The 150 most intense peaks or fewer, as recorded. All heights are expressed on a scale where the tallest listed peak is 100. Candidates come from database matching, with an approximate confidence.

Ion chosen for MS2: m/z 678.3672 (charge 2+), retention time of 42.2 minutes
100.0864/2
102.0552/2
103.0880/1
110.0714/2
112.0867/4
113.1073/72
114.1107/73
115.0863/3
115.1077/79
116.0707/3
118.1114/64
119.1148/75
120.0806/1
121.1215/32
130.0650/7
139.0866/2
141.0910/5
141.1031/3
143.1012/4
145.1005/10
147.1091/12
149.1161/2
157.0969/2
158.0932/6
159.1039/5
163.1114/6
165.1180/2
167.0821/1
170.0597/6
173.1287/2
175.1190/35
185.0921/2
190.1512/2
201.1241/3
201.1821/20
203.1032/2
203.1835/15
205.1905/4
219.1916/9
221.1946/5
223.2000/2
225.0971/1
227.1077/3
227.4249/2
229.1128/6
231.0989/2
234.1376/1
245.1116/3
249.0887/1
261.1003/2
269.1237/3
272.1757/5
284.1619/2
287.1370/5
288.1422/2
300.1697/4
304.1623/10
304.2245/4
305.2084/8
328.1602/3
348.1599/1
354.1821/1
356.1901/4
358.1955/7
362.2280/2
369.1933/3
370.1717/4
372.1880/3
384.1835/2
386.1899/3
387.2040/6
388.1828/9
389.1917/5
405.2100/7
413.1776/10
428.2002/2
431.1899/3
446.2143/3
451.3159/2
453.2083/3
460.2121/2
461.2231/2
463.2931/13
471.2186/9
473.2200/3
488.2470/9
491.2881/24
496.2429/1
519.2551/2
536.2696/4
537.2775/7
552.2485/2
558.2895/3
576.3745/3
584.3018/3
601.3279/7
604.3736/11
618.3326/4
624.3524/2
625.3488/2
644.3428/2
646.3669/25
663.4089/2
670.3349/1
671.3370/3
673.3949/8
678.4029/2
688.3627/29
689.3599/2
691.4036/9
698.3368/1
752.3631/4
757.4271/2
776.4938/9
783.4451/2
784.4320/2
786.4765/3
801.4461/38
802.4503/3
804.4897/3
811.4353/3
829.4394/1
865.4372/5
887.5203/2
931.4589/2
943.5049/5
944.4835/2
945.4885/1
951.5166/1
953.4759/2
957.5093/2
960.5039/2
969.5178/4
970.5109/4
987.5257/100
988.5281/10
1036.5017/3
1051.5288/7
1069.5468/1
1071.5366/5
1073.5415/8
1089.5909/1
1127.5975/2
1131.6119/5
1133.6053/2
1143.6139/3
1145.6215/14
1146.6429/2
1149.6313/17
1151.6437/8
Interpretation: [iTRAQ8plex]-WISIM[Oxidation]TER
Confidence in the match: firm, 99%
Mods: an iTRAQ 8-plex tag on the N-terminus and oxidation on M5 | Theoretical neutral mass: 1354.7222 Da | Explained intensity: 57% | Neutral mass: 1354.720 Da
Peak annotations: 175.1190 [y1 +R], 304.1623 [y2 +E], 405.2100 [y3 +T], 552.2485 [y4 +M[Oxidation]], 752.3631 [y6 +SI], 865.4372 [y7 +I], 491.2881 [b1 +[iTRAQ8plex]-W], 604.3736 [b2 +I], 691.4036 [b3 +S], 804.4897 [b4 +I], 951.5166 [b5 +M[Oxidation]], 158.0932 [y1-NH3], 287.1370 [y2-NH3], 387.2040 [y3-H2O], 388.1828 [y3-NH3], 488.2470 [y4-CH4SO], 601.3279 [y5-CH4SO], 688.3627 [y6-CH4SO], 801.4461 [y7-CH4SO], 673.3949 [b3-H2O], 786.4765 [b4-H2O], 887.5203 [b5-CH4SO], 463.2931 [a1], 576.3745 [a2], 663.4089 [a3], 776.4938 [a4], 646.3669 [precursor-CH4SO(2+)], 348.1599 [internal-SIM[Oxidation]], 102.0552 [imm. E], 112.0867 [imm. R-NH3], 113.1073 [reporter ion], 114.1107 [reporter ion], 115.1077 [reporter ion], 118.1114 [reporter ion], 119.1148 [reporter ion], 121.1215 [reporter ion], 288.1422 [y2-NH3 M+1], 689.3599 [y6-CH4SO M+1], 802.4503 [y7-CH4SO M+1]

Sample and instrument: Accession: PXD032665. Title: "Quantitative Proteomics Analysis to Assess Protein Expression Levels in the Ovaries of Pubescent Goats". This sample is of Capra hircus origin. Sample conditions: strain: Anhui white goat; material: ovary; itraq mix: prepubertal and pubertal ovaries. The digest was prepared with trypsin. Instrument = Q Exactive HF.